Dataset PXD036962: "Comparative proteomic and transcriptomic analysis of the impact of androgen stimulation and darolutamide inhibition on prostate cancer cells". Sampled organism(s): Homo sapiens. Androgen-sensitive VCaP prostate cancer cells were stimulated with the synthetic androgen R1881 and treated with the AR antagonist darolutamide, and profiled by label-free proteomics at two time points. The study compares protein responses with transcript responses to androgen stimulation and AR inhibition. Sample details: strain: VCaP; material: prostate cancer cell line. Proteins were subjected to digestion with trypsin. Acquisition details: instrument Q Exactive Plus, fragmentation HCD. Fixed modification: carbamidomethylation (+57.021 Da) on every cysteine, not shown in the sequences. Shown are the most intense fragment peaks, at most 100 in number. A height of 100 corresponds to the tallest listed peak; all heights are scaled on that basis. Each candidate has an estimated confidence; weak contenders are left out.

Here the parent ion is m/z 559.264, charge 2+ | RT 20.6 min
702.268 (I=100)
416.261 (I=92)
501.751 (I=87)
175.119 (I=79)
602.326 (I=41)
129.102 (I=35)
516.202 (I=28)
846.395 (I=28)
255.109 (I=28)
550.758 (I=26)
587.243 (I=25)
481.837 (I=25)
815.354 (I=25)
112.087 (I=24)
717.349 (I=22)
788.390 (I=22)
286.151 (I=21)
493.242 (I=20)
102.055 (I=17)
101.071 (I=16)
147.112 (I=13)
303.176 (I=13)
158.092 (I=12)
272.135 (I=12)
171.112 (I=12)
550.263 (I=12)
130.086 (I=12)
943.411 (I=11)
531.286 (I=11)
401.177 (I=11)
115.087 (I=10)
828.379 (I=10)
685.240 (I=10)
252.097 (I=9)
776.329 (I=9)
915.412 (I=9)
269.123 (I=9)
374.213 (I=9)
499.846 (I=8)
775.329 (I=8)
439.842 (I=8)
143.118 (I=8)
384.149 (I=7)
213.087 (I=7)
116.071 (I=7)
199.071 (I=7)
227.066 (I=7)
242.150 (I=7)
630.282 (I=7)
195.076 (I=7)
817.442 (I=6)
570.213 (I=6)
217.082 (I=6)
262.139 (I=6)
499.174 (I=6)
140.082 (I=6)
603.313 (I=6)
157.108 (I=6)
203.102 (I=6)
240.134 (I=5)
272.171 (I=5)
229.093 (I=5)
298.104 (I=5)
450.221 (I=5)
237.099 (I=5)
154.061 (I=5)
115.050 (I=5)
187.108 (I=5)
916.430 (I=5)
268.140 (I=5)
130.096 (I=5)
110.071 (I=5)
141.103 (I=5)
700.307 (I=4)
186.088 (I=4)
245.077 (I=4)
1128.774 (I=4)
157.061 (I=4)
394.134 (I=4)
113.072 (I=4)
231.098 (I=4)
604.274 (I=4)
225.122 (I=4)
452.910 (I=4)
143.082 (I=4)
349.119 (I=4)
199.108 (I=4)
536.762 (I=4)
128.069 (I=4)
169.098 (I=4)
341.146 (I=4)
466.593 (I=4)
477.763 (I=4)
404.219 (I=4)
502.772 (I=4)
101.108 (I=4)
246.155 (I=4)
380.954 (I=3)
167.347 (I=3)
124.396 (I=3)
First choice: DREDADIQR
Match probability: 0.99
Lower-ranked matches: none
Mods: none
Elemental formula: C43H72N16O19
Share of listed intensity explained: 66%
Bond coverage: 8 of 8
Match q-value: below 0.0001
Species: Homo sapiens
Peak identities: 101.07 = imm(Q); 102.06 = imm(E); 112.09 = imm(R-NH3); 157.11 = y(1)-H2O; 158.09 = y(1)-NH3; 175.12 = y(1); 217.08 = int(ED-CO); 227.07 = int(ED-H2O); 242.15 = int(IQ); 245.08 = int(ED); 255.11 = b(2)-NH3; 272.14 = b(2); 286.15 = y(2)-NH3; 303.18 = y(2); 384.15 = b(3)-NH3; 401.18 = b(3); 416.26 = y(3); 493.24 = y(8)-NH3++; 499.17 = b(4)-NH3; 501.75 = y(8)++; 516.20 = b(4); 531.29 = y(4); 550.26 = p-H2O++; 550.76 = p-NH3++; 570.21 = b(5)-NH3; 587.24 = b(5); 602.33 = y(5); 685.24 = b(6)-NH3; 702.27 = b(6); 717.35 = y(6); 815.35 = b(7); 828.38 = y(7)-H2O; 846.40 = y(7); 915.41 = a(8); 943.41 = b(8)